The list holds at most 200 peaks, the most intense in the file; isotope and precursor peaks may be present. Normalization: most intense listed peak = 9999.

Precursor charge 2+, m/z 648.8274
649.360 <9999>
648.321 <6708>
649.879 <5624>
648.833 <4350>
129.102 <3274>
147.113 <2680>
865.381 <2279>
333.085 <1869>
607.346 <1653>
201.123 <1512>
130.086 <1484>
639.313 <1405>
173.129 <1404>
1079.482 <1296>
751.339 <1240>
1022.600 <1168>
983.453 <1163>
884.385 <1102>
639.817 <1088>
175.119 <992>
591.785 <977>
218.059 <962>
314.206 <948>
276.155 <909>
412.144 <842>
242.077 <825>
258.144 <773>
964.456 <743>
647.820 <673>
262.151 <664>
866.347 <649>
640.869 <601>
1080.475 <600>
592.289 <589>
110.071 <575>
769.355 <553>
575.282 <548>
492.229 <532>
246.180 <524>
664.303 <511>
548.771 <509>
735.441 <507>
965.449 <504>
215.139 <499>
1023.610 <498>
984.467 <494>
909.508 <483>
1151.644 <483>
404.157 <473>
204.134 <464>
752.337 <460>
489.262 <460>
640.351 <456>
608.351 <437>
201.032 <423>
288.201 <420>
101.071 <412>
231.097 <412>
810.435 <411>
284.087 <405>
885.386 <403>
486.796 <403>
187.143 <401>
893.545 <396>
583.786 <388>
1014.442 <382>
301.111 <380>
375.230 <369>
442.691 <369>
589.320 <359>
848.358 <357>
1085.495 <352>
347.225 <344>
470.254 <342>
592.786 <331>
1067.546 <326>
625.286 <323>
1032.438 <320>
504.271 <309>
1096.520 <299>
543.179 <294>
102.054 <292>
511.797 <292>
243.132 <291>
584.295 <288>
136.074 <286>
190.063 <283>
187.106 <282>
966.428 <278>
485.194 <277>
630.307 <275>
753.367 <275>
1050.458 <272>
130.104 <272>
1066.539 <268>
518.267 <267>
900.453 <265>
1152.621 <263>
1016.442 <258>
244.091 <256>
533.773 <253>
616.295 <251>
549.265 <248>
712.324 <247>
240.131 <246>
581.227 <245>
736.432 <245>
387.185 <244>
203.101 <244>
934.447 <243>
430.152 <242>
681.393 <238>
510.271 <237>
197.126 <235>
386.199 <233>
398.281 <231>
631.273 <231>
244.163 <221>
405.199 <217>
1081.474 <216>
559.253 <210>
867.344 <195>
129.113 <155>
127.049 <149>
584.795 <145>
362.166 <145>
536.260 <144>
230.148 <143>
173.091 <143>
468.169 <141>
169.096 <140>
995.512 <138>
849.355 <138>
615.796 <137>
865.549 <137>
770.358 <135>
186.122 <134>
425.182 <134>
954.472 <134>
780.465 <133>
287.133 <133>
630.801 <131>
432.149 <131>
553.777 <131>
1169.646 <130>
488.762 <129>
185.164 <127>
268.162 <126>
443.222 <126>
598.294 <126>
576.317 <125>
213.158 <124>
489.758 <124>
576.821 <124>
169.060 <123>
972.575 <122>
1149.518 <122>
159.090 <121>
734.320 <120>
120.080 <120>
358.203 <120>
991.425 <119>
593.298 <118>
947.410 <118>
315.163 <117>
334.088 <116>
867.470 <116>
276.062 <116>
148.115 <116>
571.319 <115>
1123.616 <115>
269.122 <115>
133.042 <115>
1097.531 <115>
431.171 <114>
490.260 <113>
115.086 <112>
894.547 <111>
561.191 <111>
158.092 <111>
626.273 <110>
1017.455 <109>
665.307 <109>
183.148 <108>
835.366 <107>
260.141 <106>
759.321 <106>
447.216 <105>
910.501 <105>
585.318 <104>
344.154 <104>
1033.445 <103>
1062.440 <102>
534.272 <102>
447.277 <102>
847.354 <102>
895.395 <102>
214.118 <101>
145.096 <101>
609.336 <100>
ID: SLIVDGHGANEGK
Estimated confidence: highly likely, 90%
Modifications: none; Formula: C54H89N17O20; Error: -5.2 ppm; Share of listed intensity explained: 25%; Protein match: SURF1-like protein (100122561, A0A7M7G892); Protein's organism: Nasonia vitripennis; Residues the ladder does not order: S1-L2, G8-A9, N10-E11
Peak identities:
precursor 2+	648.833
y1-H2O	129.102
y1	147.113
b2	201.123
y1-NH3	130.086
a2	173.129
y8-H2O	751.339
y10	983.453
y9	884.385
b3	314.206
imm. H	110.071
y8	769.355
y6	575.282
y10 2+	492.229
y11 2+	548.771
y2	204.134
y8-H2O isotope	752.337
y9 isotope	885.386
y9 2+	442.691
imm. E	102.054
y2-NH3	187.106
y10-NH3	966.428
y1-H2O isotope	130.104
y8 isotope	770.358
y2-H2O	186.122
y3-H2O	315.163
y1 isotope	148.115
y4	447.216
b6	585.318
Another precursor seems to contribute: GC(+57.02)DVNSC(+57.02)EISR [z=2] - y1 175.119, b2 218.059, y2 262.151, b3 333.085, y5 664.303, y7 865.381, y8 964.456, y9 1079.482

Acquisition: Origin (species): Nasonia vitripennis. Tissues crushed in liquid nitrogen, lysed in PBS with 0.1% SDS and protease inhibitors; 15 µg short-run SDS-PAGE, single band in-gel reduced, alkylated, trypsin-digested; label-free nanoLC-MS/MS on Q Exactive HF. Proteins were digested with trypsin. Instrument = Q Exactive HF.